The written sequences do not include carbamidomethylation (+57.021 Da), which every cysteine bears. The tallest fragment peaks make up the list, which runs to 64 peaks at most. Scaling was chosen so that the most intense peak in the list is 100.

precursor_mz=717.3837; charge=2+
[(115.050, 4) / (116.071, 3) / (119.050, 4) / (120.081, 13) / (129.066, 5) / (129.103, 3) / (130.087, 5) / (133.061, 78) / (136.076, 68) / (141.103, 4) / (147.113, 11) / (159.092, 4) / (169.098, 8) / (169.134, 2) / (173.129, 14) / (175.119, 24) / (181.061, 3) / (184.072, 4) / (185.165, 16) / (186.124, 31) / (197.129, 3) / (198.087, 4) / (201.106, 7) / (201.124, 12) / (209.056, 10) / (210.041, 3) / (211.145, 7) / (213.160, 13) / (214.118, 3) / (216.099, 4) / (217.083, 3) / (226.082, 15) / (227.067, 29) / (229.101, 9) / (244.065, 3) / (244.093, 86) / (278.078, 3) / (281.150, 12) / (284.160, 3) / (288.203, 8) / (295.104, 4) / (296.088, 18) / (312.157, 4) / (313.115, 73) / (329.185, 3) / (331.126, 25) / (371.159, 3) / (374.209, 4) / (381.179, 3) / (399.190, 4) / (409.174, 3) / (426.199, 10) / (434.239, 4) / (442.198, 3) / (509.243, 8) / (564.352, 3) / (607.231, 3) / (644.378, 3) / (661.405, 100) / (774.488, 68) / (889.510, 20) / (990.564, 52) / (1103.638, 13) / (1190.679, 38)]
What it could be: {"DQSLTDIPLYLR": "99%"}
Modifications: none
Formula: C64H104N16O21
Monoisotopic mass: 1432.7562 Da
Intensity explained: 68%
Bonds covered: 9 of 11
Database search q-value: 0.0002
Protein: Probable alpha/beta-glucosidase agdC (SMACR_08332, A0A8S8ZNX0)
Observed mass: 1432.753 Da
Stretches of unproven order: D1-Q2, L9-Y10
Identified fragments:
y(5) 661.405
b(2) 244.093
b(3)-18 313.115
y(6) 774.488
Y immonium 136.076
y(8) 990.564
y(10) 1190.679
b(2)-17 227.067
b(3) 331.126
y(1) 175.119
y(7) 889.510
b(2)-18 226.082
int SL-28 173.129
y(9) 1103.638
int SL 201.124
b(4)-18 426.199
y(2) 288.203
int IP 211.145
a(2) 216.099
y(3)-17 434.239
int PLY 374.209
int TD 217.083
y(5)-17 644.378
y(4) 564.352
int QSL 329.185

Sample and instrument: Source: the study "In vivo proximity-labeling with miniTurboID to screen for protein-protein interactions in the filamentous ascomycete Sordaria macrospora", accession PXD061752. Material from Sordaria macrospora was analysed. Recorded for this sample: material: mycelium, biotin affinity-enriched proteins; medium: Biomalt maize medium. Cleaved with trypsin. Spectra from Q Exactive HF. Fragment peaks have been charge-reduced to 1+ wherever their charge could be determined.